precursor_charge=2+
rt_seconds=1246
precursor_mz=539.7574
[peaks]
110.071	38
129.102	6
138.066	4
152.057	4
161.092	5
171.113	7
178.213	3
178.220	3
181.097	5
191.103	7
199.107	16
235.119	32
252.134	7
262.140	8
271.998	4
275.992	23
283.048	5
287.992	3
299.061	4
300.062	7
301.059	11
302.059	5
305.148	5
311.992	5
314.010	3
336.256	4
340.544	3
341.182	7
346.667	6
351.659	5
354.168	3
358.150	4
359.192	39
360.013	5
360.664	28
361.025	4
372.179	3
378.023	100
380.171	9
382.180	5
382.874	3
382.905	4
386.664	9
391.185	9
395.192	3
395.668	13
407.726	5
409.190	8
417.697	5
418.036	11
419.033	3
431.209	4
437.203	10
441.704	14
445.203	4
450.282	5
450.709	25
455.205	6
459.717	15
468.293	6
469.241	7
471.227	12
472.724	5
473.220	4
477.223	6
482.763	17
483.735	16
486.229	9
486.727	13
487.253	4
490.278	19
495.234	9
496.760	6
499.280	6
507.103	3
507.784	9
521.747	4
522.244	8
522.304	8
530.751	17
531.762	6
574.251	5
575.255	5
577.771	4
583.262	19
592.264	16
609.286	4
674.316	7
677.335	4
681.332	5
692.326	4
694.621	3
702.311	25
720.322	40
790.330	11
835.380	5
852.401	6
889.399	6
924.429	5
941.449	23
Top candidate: HPYGHQPTAA
Estimated confidence: very high, 99%
Modifications: none
Monoisotopic mass: 1077.4992 Da
Matched intensity: 46%
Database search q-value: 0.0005
Protein match: Serine/threonine-protein kinase SIK3 (SIK3, Q9Y2K2)
Position in protein: 1152-1161
Taxon: Homo sapiens
Order taken from the database: none
Labelled peaks:
161.092 y2
262.140 y3
359.192 y4
487.253 y5
681.332 y7
941.449 y9
471.227 y9^2
235.119 b2
455.205 b4
592.264 b5
720.322 b6
360.664 b6^2
409.190 b7^2
459.717 b8^2
495.234 b9^2
341.182 y4-18
469.241 y5-18
924.429 y9-17
380.171 b3-18
574.251 b5-18
702.311 b6-18
351.659 b6-18^2
450.709 b8-18^2
486.229 b9-18^2
692.326 a6
530.751 p-18^2
171.113 int PT-28
181.097 int PT-18
199.107 int PT
358.150 int YGH
583.262 int PYGHQ
110.071 imm H

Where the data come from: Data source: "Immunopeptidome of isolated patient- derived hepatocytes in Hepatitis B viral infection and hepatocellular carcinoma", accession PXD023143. Organism: Homo sapiens. Sample conditions: extract: HLA-I bound peptides (immunoprecipitation). Digestion protocol: none (no protease). The instrument was Orbitrap Fusion Lumos, and the fragmentation method was HCD.